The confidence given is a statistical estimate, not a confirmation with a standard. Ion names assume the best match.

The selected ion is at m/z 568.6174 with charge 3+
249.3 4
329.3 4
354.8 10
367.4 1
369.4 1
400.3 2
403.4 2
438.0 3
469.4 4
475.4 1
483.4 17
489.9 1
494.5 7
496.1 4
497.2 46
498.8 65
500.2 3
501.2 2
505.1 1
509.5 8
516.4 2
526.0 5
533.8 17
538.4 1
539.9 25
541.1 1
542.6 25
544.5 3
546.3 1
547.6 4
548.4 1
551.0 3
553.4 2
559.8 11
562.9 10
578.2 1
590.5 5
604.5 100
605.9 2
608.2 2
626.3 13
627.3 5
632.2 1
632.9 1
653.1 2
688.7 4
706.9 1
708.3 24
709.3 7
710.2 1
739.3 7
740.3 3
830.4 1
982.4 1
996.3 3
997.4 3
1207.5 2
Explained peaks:
| m/z | ion |
|---|---|
| 249.3 | y5++ |
| 329.3 | y3 |
| 354.8 | b4++ |
| 483.4 | b6++ |
| 496.1 | b2 |
| 497.2 | y5 |
| 498.8 | y9++ |
| 539.9 | b7++ |
| 562.9 | precursor-H2O+++ |
| 604.5 | b8++ |
| 626.3 | y6 |
| 627.3 | y6 iso1 |
| 708.3 | b4 |
| 709.3 | b4 iso1 |
| 739.3 | y7 |
| 740.3 | y7 iso1 |
| 996.3 | y9 |
| 1207.5 | b8 |
Putative peptide: (tmt)-HEPDPC(cam)LEPAPGR [almost certain]
Monoisotopic mass: 1702.8300 Da | Precursor error: +0.2 ppm | Intensity explained: 72% | Backbone bonds with an ion: 6 of 12 | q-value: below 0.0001 | Protein: Serine/threonine-protein kinase BRSK1 (Brsk1, Q5RJI5) | Taxon: Mus musculus | Neutral mass: 1702.830 Da

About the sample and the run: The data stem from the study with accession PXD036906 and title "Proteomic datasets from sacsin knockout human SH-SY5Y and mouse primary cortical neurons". organism=Mus musculus. Digestion of the proteins employed trypsin. How were the ions fragmented? By CID. MS2 resolution: low (0.5 m/z tolerance).